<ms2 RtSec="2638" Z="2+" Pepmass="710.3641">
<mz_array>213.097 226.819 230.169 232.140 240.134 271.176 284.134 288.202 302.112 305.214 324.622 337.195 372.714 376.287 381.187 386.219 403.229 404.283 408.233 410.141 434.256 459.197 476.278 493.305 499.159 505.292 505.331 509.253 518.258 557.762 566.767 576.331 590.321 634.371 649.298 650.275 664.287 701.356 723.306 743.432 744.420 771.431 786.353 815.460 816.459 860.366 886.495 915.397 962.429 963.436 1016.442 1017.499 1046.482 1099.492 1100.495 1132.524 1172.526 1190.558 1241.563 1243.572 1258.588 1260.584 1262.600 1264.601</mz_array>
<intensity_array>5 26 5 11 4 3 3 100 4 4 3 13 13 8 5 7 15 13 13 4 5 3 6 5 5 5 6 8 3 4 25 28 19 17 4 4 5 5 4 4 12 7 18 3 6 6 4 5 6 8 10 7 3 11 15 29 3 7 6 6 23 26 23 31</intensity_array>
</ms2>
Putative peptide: [TMTpro]-VTEHMDDIR
Confidence in the match: 99%
Lower-ranked matches: none
Monoisotopic mass: 1418.7149 Da | Intensity explained: 44% | Bond coverage: 7 of 8 | Protein match: Cysteine--tRNA ligase (cysS, Q6MKR7) | Residues whose order the peaks leave open: I8-R9
Fragment ions: 271.176 is y2-NH3 | 288.202 is y2 | 305.214 is intact tag | 376.287 is a1 | 386.219 is b4 2+ | 403.229 is y3 | 404.283 is b1 | 499.159 is int HMDD | 505.331 is b2 | 509.253 is b6 2+ | 518.258 is y4 | 557.762 is b7-H2O 2+ | 566.767 is b7 2+ | 634.371 is b3 | 649.298 is y5 | 701.356 is prec-H2O 2+ | 743.432 is a4 | 771.431 is b4 | 786.353 is y6 | 915.397 is y7 | 1016.442 is y8 | 1017.499 is b6 | 1132.524 is b7

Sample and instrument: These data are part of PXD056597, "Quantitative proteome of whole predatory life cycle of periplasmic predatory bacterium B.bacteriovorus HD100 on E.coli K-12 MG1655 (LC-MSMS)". The sample was taken from Bdellovibrio bacteriovorus HD100. Recorded for this sample: strain: HD100 and K-12 MG1655; material: cell pellet; genotype: wild type; medium: Ca/HEPES buffer. Protease used: trypsin. Tandem mass spectra were obtained on Orbitrap Fusion Lumos.